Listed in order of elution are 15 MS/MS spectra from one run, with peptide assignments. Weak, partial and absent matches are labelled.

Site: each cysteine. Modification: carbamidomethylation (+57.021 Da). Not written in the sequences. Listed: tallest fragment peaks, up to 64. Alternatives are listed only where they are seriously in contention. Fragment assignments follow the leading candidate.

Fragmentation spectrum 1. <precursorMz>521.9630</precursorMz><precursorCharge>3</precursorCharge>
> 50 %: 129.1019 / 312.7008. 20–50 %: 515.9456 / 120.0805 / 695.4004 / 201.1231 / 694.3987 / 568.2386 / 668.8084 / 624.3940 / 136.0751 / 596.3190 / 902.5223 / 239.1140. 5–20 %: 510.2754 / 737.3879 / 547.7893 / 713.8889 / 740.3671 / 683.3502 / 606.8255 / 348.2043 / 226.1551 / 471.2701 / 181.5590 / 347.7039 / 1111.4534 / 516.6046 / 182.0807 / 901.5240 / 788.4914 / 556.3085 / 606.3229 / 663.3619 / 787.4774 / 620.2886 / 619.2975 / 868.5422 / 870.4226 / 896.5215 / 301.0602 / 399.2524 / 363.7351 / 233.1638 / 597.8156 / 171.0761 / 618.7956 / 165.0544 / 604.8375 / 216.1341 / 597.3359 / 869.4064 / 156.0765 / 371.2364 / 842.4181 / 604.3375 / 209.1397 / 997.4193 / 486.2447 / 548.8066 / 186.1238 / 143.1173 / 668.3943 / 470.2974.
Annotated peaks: 182.0807 [y_1], 737.3879 [y_6], 547.7893 [y_10^2], 604.3375 [y_11^2], 668.3943 [y_12^2], 470.2974 [b_4], 363.7351 [b_7^2], 510.2754 [y_9-H2O^2], 201.1231 [a_2], 136.0751 [imm. Y], 604.8375 [y_11^2 iso1]
Proposed peptides:
1. DLKIGKATPKDSKY [0.90]

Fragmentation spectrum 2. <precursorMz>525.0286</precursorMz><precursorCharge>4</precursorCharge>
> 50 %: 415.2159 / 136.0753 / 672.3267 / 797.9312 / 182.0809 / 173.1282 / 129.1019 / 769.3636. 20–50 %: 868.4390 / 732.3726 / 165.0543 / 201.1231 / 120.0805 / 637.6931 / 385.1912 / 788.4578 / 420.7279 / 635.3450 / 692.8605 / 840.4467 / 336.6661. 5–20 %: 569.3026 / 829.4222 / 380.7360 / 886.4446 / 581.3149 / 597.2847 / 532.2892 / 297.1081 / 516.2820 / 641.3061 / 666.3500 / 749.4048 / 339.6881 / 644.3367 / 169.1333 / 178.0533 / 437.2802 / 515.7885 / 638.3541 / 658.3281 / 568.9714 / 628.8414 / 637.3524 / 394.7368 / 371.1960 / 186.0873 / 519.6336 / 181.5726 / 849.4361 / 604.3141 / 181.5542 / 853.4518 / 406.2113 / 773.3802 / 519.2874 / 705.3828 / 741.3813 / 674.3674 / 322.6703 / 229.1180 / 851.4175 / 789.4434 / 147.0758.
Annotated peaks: 705.3828 [y_6], 635.3450 [y_11^2], 692.8605 [y_12^2], 749.4048 [y_13^2], 797.9312 [y_14^2], 532.2892 [y_14^3], 201.1231 [b_2], 853.4518 [y_15-NH3^2], 173.1282 [a_2]
Proposed peptides:
1. SLSSQPIDHEGIKSKLSDR [0.90]

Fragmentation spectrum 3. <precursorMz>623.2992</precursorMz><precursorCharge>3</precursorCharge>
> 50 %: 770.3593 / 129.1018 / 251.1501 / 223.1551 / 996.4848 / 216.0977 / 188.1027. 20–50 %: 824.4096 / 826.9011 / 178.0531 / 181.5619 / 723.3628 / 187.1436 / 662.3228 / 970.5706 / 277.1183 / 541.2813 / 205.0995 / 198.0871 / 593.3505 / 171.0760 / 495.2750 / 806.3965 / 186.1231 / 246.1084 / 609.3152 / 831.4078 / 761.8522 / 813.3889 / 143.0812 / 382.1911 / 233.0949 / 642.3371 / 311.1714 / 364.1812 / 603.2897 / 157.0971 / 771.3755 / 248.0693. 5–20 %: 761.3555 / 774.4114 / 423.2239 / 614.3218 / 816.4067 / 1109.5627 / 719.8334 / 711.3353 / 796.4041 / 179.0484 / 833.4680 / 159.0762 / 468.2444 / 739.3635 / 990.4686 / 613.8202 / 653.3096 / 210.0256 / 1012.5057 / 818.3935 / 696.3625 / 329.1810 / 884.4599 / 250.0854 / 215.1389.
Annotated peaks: 662.3228 [y_12^2], 719.8334 [y_13^2], 770.3593 [y_14^2], 826.9011 [y_15^2], 216.0977 [b_2], 329.1810 [b_3], 159.0762 [y_2-H2O], 246.1084 [y_3-H2O], 603.2897 [y_11-NH3^2], 653.3096 [y_12-H2O^2], 761.3555 [y_14-H2O^2], 761.8522 [y_14-NH3^2], 818.3935 [y_15-NH3^2], 198.0871 [b_2-H2O], 311.1714 [b_3-H2O], 188.1027 [a_2]
Proposed peptides:
1. NTITDTCDRIKQSASGT [0.90]

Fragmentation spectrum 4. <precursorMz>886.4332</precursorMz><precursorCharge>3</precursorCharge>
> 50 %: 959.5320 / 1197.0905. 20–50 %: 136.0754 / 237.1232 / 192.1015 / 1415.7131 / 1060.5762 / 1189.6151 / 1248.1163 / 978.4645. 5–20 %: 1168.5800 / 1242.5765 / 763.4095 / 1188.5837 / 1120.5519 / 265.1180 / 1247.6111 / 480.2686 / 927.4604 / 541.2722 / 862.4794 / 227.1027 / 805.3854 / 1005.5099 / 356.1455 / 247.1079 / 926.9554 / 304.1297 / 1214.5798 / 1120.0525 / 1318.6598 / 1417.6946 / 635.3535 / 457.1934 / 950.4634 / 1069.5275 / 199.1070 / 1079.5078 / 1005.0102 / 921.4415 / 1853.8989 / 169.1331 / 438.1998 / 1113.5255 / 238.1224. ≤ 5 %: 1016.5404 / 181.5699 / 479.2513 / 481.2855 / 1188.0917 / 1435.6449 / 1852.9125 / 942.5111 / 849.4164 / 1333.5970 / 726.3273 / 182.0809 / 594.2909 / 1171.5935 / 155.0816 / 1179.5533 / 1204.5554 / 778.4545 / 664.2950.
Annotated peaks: 182.0809 [y_1], 479.2513 [y_4], 635.3535 [y_5], 763.4095 [y_6], 862.4794 [y_7], 959.5320 [y_8], 480.2686 [y_8^2], 1060.5762 [y_9], 1189.6151 [y_10], 1318.6598 [y_11], 1415.7131 [y_12], 1852.9125 [y_16], 926.9554 [y_16^2], 1005.0102 [y_17^2], 1069.5275 [y_18^2], 1120.0525 [y_19^2], 1168.5800 [y_20^2], 1197.0905 [y_21^2], 1247.6111 [y_22^2], 265.1180 [b_2], 805.3854 [b_7], 1113.5255 [b_10], 1242.5765 [b_11], 942.5111 [y_8-NH3], 1188.0917 [y_21-H2O^2], 1188.5837 [y_21-NH3^2], 247.1079 [b_2-H2O], 304.1297 [b_3-H2O], 726.3273 [b_13-NH3^2], 237.1232 [a_2], 1214.5798 [a_11], 155.0816 [int GP], 199.1070 [int PT], 227.1027 [int EP], 356.1455 [int EPE], 438.1998 [int PPNE], 457.1934 [int PEET], 481.2855 [int PVQR], 664.2950 [int PPNEPE], 136.0754 [imm. Y], 927.4604 [y_16^2 iso1], 1005.5099 [y_17^2 iso1], 1120.5519 [y_19^2 iso1], 1248.1163 [y_22^2 iso1]
Proposed peptides:
1. YTGPTERPPNEPEETPVQRPSLY [0.99]

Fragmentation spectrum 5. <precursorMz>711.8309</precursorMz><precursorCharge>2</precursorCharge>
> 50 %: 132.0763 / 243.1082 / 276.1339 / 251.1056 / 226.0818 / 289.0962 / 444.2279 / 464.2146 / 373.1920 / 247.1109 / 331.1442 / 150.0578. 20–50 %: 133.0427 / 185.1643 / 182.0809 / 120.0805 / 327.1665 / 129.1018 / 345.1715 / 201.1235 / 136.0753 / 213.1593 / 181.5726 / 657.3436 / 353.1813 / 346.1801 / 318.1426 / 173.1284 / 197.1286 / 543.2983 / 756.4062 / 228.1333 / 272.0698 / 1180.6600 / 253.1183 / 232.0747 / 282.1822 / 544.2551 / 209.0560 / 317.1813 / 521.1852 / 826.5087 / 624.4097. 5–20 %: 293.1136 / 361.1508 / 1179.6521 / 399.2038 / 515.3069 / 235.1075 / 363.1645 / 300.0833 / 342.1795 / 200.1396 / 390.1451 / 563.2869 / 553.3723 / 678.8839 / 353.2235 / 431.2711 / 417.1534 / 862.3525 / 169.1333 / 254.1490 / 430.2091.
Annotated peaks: 150.0578 [y_1], 251.1056 [y_2], 213.1593 [b_2], 373.1920 [b_3], 444.2279 [b_4], 543.2983 [b_5], 657.3436 [b_7], 756.4062 [b_8], 361.1508 [y_3-H2O], 521.1852 [y_4-H2O], 862.3525 [y_8-H2O], 185.1643 [a_2], 228.1333 [int AVG], 331.1442 [int CAV], 342.1795 [int GGVQ], 390.1451 [int CQT], 417.1534 [int QCQ], 133.0427 [imm. C(cam)]
Proposed peptides:
1. VLCAVGGVQCQTM [0.99]

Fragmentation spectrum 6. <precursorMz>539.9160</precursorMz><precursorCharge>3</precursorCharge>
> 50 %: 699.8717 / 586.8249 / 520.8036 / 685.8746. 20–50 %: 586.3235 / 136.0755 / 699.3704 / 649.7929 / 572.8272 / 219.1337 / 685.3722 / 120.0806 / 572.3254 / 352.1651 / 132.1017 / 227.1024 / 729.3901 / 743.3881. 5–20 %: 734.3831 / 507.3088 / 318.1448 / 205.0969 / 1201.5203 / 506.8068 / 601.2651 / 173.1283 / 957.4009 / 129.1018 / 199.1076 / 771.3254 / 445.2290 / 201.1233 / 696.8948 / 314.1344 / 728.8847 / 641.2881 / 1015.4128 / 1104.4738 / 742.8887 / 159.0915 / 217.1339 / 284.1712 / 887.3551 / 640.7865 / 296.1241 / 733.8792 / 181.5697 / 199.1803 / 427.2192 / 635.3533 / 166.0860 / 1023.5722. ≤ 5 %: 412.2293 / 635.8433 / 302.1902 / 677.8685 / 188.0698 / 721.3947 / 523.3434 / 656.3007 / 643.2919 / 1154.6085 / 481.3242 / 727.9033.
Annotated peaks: 284.1712 [y_2], 412.2293 [y_3], 656.3007 [y_5], 771.3254 [y_6], 957.4009 [y_7], 1104.4738 [y_8], 1201.5203 [y_9], 601.2651 [y_9^2], 649.7929 [y_10^2], 640.7865 [y_10-H2O^2], 129.1018 [a_2], 120.0806 [imm. F], 136.0755 [imm. Y], 159.0915 [imm. W], 641.2881 [y_10-H2O^2 iso1]
Proposed peptides:
1. VGYPPFWDEDQHK [0.99]

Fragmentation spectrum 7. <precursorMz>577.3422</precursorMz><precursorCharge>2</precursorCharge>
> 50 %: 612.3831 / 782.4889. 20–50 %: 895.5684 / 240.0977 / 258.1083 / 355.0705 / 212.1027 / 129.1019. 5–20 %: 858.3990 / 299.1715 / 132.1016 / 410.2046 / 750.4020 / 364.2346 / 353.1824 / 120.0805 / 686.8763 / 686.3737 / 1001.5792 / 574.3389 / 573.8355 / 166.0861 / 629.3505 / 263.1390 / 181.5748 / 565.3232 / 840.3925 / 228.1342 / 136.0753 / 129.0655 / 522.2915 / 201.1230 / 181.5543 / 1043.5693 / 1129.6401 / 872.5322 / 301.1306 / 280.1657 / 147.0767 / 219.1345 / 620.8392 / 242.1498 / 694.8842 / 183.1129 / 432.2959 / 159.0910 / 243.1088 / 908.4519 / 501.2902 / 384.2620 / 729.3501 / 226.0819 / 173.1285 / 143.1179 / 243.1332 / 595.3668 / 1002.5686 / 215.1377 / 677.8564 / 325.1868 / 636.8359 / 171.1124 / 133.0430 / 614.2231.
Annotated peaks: 132.1016 [y_1], 612.3831 [y_5], 782.4889 [y_7], 895.5684 [y_8], 258.1083 [b_2], 240.0977 [b_2-H2O], 353.1824 [b_3-H2O], 410.2046 [b_4-H2O], 299.1715 [int QLG]
Proposed peptides:
1. EQLGIPRQVL as its M+1 isotope [0.90]

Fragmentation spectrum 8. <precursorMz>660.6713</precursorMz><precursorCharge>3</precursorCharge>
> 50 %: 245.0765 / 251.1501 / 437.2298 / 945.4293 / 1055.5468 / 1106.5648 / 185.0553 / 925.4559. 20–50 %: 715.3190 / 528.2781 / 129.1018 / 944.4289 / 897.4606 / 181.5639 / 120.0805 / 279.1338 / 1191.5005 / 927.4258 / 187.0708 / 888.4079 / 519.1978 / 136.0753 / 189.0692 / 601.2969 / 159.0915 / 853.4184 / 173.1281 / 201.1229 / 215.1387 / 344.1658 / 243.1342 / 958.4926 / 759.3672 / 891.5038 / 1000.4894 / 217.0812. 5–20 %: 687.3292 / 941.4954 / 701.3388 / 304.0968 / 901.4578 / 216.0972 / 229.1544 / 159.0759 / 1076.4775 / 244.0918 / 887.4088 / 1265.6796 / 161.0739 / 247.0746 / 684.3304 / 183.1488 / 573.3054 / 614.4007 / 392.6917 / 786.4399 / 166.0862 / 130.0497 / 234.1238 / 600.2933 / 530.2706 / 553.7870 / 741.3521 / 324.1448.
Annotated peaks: 614.4007 [y_5], 786.4399 [y_7], 958.4926 [y_9], 1055.5468 [y_10], 528.2781 [y_10^2], 1265.6796 [y_12], 519.1978 [b_4], 715.3190 [b_6], 925.4559 [b_8], 897.4606 [a_8]
Proposed peptides:
1. SRDCPVPLPGDGDLLVRN [0.90]

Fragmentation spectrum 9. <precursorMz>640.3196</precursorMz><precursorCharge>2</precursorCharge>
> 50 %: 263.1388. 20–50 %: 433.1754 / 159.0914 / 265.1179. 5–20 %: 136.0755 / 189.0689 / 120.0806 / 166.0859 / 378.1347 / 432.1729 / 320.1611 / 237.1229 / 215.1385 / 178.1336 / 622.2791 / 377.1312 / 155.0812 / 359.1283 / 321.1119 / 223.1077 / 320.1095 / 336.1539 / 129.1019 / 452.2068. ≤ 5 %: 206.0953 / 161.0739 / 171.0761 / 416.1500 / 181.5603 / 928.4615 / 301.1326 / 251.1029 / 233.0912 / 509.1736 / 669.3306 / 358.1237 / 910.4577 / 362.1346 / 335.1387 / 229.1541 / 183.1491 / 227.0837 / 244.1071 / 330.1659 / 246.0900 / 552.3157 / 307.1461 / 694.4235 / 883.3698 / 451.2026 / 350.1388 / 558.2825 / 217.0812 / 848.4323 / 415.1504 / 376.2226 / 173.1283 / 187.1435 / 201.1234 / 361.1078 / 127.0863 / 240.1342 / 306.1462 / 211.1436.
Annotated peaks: 166.0859 [y_1], 928.4615 [b_9], 552.3157 [b_5-H2O], 910.4577 [b_9-H2O], 215.1385 [a_2], 120.0806 [imm. F], 159.0914 [imm. W]
Proposed peptides:
1. ELQKASVDGWF [0.30]

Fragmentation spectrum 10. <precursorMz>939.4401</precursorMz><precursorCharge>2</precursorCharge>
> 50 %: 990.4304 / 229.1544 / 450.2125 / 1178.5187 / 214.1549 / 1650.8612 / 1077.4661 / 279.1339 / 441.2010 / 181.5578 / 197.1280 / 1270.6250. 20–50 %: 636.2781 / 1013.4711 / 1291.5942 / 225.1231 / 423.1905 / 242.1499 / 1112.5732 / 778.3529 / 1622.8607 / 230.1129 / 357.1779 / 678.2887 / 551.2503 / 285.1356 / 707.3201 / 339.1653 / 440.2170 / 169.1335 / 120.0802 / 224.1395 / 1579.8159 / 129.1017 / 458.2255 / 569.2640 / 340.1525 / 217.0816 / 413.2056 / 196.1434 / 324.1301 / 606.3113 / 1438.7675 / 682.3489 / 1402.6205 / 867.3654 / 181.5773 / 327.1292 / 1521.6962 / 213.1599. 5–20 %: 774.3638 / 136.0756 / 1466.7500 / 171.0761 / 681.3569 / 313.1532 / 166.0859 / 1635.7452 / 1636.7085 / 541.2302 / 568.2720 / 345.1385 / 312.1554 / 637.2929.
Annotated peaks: 166.0859 [y_1], 313.1532 [y_2], 450.2125 [y_3], 636.2781 [y_5], 707.3201 [y_6], 778.3529 [y_7], 990.4304 [y_9], 1077.4661 [y_10], 1178.5187 [y_11], 1291.5942 [y_12], 1635.7452 [y_15], 242.1499 [b_2], 357.1779 [b_3], 458.2255 [b_4], 637.2929 [y_12-H2O^2], 1402.6205 [y_13-NH3], 224.1395 [b_2-H2O], 225.1231 [b_2-NH3], 339.1653 [b_3-H2O], 340.1525 [b_3-NH3], 440.2170 [b_4-H2O], 441.2010 [b_4-NH3], 568.2720 [b_5-H2O], 569.2640 [b_5-NH3], 681.3569 [b_6-H2O], 682.3489 [b_6-NH3], 774.3638 [b_15-NH3^2], 214.1549 [a_2], 217.0816 [int DT], 230.1129 [int TQ], 285.1356 [int HF], 324.1301 [int GEH], 327.1292 [int DTQ-H2O], 345.1385 [int DTQ], 120.0802 [imm. F]
Proposed peptides:
1. QLDTQLTSPDAAGEHFF as its M+1 isotope [0.99]

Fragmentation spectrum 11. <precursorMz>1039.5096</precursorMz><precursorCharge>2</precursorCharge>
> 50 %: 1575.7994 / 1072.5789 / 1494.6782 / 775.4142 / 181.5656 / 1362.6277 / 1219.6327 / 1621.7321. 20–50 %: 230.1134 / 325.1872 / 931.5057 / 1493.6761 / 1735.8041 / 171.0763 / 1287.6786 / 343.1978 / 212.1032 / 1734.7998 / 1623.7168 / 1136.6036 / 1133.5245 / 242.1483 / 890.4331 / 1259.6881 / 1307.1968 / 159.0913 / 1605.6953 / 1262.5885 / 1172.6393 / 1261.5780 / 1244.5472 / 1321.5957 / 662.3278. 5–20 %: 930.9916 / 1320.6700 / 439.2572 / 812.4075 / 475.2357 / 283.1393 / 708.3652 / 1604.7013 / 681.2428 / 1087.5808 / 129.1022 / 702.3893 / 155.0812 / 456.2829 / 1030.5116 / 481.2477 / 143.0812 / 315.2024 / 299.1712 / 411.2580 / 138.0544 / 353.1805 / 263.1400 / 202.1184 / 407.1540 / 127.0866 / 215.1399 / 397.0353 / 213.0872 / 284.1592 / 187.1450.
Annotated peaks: 263.1400 [y_2], 662.3278 [y_5], 775.4142 [y_6], 890.4331 [y_7], 1133.5245 [y_9], 1261.5780 [y_10], 1362.6277 [y_11], 1493.6761 [y_12], 1621.7321 [y_13], 1734.7998 [y_14], 230.1134 [b_2], 343.1978 [b_3], 456.2829 [b_4], 1244.5472 [y_10-NH3], 1604.7013 [y_13-NH3], 212.1032 [b_2-H2O], 213.0872 [b_2-NH3], 325.1872 [b_3-H2O], 439.2572 [b_4-NH3], 202.1184 [a_2], 315.2024 [a_3], 1262.5885 [y_10 iso1], 1494.6782 [y_12 iso1], 1605.6953 [y_13-NH3 iso1], 1735.8041 [y_14 iso1]
Proposed peptides:
1. QTIIQMTQNEDLRENML as its M+1 isotope [0.99]

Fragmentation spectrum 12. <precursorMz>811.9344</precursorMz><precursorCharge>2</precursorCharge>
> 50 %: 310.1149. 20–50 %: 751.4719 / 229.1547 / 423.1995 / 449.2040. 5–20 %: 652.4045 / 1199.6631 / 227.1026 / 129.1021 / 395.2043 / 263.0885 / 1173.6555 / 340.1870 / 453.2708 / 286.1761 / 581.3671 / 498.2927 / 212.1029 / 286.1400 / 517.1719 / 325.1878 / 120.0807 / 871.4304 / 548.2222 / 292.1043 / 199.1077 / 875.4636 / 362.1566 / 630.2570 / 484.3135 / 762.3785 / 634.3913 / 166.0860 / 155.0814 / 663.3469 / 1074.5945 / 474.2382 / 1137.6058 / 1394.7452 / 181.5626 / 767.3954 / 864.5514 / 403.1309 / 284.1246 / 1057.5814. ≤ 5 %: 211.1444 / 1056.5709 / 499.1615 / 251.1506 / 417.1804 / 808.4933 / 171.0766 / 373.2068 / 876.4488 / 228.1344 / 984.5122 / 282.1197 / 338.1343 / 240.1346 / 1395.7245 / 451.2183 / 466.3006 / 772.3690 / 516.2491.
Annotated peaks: 166.0860 [y_1], 449.2040 [y_4], 1199.6631 [y_11], 310.1149 [b_3], 423.1995 [b_4], 762.3785 [b_7], 875.4636 [b_8], 1074.5945 [b_10], 1173.6555 [b_11], 292.1043 [b_3-H2O], 282.1197 [a_3], 395.2043 [a_4], 284.1246 [int PEG], 340.1870 [int PIE], 453.2708 [int LPIE], 484.3135 [int IEIK], 581.3671 [int PIEIK], 652.4045 [int PIEIKA], 120.0807 [imm. F]
Proposed peptides:
1. DGHLPIEIKAVPEGF as its M+1 isotope [0.99]

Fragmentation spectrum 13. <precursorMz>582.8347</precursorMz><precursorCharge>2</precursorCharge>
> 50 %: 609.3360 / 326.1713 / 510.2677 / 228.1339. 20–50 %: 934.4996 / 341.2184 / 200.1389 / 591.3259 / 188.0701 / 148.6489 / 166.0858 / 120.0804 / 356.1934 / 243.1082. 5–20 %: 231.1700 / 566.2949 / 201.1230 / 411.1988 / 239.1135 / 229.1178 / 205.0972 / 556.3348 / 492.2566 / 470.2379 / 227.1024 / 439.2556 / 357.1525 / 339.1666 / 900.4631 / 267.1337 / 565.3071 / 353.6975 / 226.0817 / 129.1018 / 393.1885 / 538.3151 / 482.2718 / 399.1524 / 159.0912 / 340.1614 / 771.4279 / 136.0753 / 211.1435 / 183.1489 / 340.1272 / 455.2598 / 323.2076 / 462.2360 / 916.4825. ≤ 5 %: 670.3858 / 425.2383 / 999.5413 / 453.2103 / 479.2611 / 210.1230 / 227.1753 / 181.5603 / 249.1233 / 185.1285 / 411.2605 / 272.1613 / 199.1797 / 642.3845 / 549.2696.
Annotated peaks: 231.1700 [y_2], 556.3348 [y_5], 239.1135 [b_2], 340.1614 [b_3], 411.1988 [b_4], 510.2677 [b_5], 609.3360 [b_6], 353.6975 [b_7^2], 934.4996 [b_9], 393.1885 [b_4-H2O], 492.2566 [b_5-H2O], 591.3259 [b_6-H2O], 916.4825 [b_9-H2O], 482.2718 [a_5], 272.1613 [int TAV], 326.1713 [int PLD], 425.2383 [int VPLD], 439.2556 [int PLDL]
Proposed peptides:
1. THTAVVPLDLV [0.99]

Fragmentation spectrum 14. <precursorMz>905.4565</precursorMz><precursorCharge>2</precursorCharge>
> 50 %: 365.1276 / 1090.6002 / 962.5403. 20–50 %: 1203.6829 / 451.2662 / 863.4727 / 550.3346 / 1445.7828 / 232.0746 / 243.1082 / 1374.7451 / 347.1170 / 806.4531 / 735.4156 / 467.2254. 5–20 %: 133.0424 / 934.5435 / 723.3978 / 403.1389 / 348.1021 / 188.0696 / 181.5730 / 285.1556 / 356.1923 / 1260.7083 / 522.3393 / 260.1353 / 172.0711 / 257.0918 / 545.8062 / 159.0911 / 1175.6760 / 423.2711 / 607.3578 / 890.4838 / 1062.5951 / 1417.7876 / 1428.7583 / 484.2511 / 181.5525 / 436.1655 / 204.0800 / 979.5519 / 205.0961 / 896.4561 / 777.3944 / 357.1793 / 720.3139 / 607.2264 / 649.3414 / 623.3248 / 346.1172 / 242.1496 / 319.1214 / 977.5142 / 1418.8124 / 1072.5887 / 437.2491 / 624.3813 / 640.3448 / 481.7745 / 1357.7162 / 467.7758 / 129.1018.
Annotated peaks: 205.0961 [y_1], 365.1276 [y_2], 436.1655 [y_3], 607.2264 [y_5], 720.3139 [y_6], 451.2662 [b_4], 550.3346 [b_5], 607.3578 [b_6], 735.4156 [b_7], 806.4531 [b_8], 863.4727 [b_9], 962.5403 [b_10], 481.7745 [b_10^2], 1090.6002 [b_11], 545.8062 [b_11^2], 1203.6829 [b_12], 1260.7083 [b_13], 1374.7451 [b_14], 1445.7828 [b_15], 723.3978 [b_15^2], 347.1170 [y_2-H2O], 1072.5887 [b_11-H2O], 1357.7162 [b_14-NH3], 1428.7583 [b_15-NH3], 423.2711 [a_4], 522.3393 [a_5], 934.5435 [a_10], 1417.7876 [a_15], 896.4561 [precursor-H2O^2], 172.0711 [int GN], 204.0800 [int AC-CO], 232.0746 [int AC], 242.1496 [int QI], 243.1082 [int GNA], 285.1556 [int VGQ], 346.1172 [int NAC], 356.1923 [int VGQA], 403.1389 [int GNAC], 437.2491 [int SIHV], 133.0424 [imm. C(cam)], 159.0911 [imm. W]
Proposed peptides:
1. ISIHVGQAGVQIGNACW [0.99]

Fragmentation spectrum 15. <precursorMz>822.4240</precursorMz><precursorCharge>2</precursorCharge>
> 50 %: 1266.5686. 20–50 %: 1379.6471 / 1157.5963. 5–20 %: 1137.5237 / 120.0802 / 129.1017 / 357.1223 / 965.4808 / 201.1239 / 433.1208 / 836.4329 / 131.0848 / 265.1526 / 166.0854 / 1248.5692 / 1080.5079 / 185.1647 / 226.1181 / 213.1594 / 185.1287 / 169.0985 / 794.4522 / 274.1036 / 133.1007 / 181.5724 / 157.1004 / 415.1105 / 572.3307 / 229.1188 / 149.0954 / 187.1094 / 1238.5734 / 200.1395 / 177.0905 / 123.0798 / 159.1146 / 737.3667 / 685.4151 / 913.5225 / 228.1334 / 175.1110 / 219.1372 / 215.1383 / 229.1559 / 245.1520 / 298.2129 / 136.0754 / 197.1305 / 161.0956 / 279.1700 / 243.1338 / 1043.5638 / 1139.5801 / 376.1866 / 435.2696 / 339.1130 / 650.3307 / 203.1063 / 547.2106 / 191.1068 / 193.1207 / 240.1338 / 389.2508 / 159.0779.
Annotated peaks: 166.0854 [y_1], 279.1700 [y_2], 435.2696 [y_3], 572.3307 [y_4], 685.4151 [y_5], 913.5225 [y_7], 1157.5963 [y_9], 187.1094 [b_2], 1139.5801 [y_9-H2O], 169.0985 [b_2-H2O], 240.1338 [b_3-H2O], 159.1146 [a_2], 120.0802 [imm. F]
Proposed peptides:
1. VSADIDEDIIHRIF as its M+1 isotope [0.99]

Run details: The analysed material came from Homo sapiens. The study determines cryo-EM structures of assembled TDP-43 filaments from prefrontal cortex of individuals with type A FTLD-TDP. Mass spectrometry of the sarkosyl-insoluble, pronase-treated filament fraction was used to identify post-translational modifications of assembled TDP-43. The two runs are STAGE-tip fractions of chymotryptic digests; there is no control group. The peptides come from proteins digested with chymotrypsin. Acquisition details: instrument Orbitrap Eclipse, fragmentation HCD.